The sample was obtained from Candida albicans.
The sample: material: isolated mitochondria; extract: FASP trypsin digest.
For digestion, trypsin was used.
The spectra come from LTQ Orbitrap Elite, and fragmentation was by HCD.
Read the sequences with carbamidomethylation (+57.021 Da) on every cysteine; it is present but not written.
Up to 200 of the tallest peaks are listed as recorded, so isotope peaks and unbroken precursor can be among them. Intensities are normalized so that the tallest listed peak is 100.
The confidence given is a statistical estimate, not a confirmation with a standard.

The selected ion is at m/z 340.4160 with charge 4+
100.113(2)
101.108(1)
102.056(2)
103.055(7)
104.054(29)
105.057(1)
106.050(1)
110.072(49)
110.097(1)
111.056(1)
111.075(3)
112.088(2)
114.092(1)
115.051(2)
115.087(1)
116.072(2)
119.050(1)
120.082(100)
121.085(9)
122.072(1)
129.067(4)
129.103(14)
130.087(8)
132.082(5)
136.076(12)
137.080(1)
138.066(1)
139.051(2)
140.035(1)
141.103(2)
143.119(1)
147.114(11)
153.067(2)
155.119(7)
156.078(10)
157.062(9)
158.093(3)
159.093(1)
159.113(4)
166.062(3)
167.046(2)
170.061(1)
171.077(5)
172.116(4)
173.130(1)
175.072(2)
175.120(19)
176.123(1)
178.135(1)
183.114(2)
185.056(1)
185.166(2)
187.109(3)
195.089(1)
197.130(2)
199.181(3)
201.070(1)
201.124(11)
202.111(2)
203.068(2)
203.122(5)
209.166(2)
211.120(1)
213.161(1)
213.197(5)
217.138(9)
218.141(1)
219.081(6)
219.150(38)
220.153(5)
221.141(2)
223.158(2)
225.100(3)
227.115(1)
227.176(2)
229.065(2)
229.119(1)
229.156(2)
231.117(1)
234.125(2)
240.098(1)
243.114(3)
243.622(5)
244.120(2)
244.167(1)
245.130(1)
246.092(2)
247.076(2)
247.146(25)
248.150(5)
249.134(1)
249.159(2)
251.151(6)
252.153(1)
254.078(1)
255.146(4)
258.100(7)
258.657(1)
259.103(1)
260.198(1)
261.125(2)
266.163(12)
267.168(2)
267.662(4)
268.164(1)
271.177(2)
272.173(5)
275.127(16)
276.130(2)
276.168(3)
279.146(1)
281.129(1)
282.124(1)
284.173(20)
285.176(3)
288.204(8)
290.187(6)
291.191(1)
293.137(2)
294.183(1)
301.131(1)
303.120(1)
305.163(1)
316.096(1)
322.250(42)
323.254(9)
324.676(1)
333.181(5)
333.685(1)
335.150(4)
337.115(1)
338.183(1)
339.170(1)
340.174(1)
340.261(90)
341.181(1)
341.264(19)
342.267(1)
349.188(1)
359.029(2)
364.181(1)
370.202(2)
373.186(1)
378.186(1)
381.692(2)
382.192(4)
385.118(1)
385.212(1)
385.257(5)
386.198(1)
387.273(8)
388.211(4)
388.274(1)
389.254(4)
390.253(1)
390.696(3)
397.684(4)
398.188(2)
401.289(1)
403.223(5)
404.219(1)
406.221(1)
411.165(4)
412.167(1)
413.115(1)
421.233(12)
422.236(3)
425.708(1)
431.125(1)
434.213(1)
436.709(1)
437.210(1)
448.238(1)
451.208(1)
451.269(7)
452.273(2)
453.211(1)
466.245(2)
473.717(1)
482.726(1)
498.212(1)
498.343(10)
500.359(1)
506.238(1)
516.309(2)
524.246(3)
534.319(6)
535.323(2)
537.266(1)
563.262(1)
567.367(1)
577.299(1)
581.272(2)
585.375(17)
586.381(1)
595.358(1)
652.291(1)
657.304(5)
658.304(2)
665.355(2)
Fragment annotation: 147.114 [y(1)], 284.173 [y(2)], 421.233 [y(3)], 211.120 [y(3)²⁺], 534.319 [y(4)], 267.662 [y(4)²⁺], 665.355 [y(5)], 333.181 [y(5)²⁺], 390.696 [y(6)²⁺], 434.213 [y(7)²⁺], 247.146 [b(2)], 378.186 [b(3)], 129.103 [y(1)-H2O], 130.087 [y(1)-NH3], 266.163 [y(2)-H2O], 403.223 [y(3)-H2O], 516.309 [y(4)-H2O], 381.692 [y(6)-H2O²⁺], 482.726 [y(8)-NH3²⁺], 219.150 [a(2)], 175.072 [internal SD-CO], 185.056 [internal SD-H2O], 203.068 [internal SD], 203.122 [internal VM-CO], 219.081 [internal DM-CO], 223.158 [internal IH-CO], 231.117 [internal VM], 246.092 [internal MN], 247.076 [internal DM], 251.151 [internal IH], 275.127 [internal HH], 382.192 [internal MIH], 388.211 [internal IHH], 101.108 [Imm-K], 104.054 [Imm-M], 110.072 [Imm-H], 120.082 [Imm-F], 105.057 [Imm-M M+1], 111.075 [Imm-H M+1], 121.085 [Imm-F M+1], 220.153 [a(2) M+1], 248.150 [b(2) M+1], 252.153 [internal IH M+1], 267.168 [y(2)-H2O M+1], 268.164 [y(4)²⁺ M+1], 276.130 [internal HH M+1], 285.176 [y(2) M+1], 333.685 [y(5)²⁺ M+1], 422.236 [y(3) M+1], 535.323 [y(4) M+1]
Putative IDs: {"FVMNSDMIHHK": 0.99}
Monoisotopic mass: 1357.6271 Da
Explained intensity: 45%
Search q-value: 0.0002
Taxon: Candida albicans
Precursor neutral mass: 1357.635 Da
Stretches of unproven order: F1-V2